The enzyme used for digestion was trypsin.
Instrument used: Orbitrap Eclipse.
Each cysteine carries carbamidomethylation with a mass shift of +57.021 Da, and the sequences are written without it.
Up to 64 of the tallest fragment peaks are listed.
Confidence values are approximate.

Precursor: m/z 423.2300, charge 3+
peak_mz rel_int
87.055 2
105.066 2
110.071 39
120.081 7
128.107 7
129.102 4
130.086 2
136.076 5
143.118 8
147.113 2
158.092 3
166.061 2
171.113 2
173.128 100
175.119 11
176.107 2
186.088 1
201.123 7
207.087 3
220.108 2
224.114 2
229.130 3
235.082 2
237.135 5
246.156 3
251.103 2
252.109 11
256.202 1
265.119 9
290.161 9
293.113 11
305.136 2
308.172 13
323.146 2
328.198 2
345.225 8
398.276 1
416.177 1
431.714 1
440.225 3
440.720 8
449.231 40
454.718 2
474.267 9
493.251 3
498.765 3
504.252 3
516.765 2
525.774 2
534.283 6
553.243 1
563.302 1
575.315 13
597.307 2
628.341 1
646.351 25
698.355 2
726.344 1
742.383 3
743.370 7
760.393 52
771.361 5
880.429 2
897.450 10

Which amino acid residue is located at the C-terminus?
That is arginine (R).

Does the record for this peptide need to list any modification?
Modifications to report: none.

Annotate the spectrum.
175.119 y1
246.156 y2
345.225 y3
474.267 y4
575.315 y5
646.351 y6
760.393 y7
897.450 y8
449.231 y8^2
498.765 y9^2
534.283 y10^2
201.123 b2
158.092 y1-NH3
229.130 y2-NH3
328.198 y3-NH3
628.341 y6-H2O
742.383 y7-H2O
743.370 y7-NH3
880.429 y8-NH3
440.225 y8-H2O^2
440.720 y8-NH3^2
525.774 y10-NH3^2
173.128 a2
143.118 int(AV-CO)
171.113 int(AV)
186.088 int(NA)
224.114 int(HN-CO)
237.135 int(VH)
252.109 int(HN)
308.172 int(AVH)
323.146 int(HNA)
416.177 int(NATE)
87.055 Imm-N
110.071 Imm-H

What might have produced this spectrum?
SIAVHNATEVAR [secure, 99%]

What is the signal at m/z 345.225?
m/z 345.225 is labelled y3, which refers to the last 3 residues (VAR), charge 1+.

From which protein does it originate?
DUF21 domain-containing protein (KIW84_020221, A0A9D4Y6S5, Pisum sativum), residues 275 to 286 (shared; other genes: 1).